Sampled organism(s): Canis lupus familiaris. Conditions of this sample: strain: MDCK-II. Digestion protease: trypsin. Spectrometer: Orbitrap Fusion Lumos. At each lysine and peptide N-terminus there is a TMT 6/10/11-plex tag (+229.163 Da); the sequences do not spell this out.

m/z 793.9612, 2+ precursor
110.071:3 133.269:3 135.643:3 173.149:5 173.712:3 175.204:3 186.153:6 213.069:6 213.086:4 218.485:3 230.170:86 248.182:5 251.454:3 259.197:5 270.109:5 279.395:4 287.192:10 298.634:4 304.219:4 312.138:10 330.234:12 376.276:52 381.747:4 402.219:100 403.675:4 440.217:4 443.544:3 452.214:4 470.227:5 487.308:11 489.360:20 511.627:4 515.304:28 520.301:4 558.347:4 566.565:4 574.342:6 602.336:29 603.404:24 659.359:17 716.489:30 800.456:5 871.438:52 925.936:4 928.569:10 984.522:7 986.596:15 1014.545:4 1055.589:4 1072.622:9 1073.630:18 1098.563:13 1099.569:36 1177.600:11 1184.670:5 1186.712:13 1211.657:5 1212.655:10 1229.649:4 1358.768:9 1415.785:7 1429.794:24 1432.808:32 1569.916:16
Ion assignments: 402.22 [b2]; 230.17 [cleaved tag]; 376.28 [y1]; 871.44 [b7]; 716.49 [y4]; 602.34 [b4]; 515.30 [b3]; 603.40 [y3]; 489.36 [y2]; 659.36 [b5]; 1098.56 [b9]; 487.31 [a3]; 287.19 [b1]; 928.57 [y6]; 1072.62 [y8]; 984.52 [b8]; 574.34 [a4]; 259.20 [a1]; 270.11 [internal-GPD]; 1211.66 [b10]; 440.22 [internal-PDIN]; 1055.59 [y8-NH3]; 213.09 [internal-PD]
Possible identities:
  GDISGPDINIK - 0.99
Theoretical neutral mass: 1585.9081 Da
Precursor error: -0.2 ppm
Intensity explained: 62%
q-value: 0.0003
Protein match: AHNAK nucleoprotein (AHNAK, A0A8C0MJ24)
Location: 2670-2680
Measured neutral mass: 1585.908 Da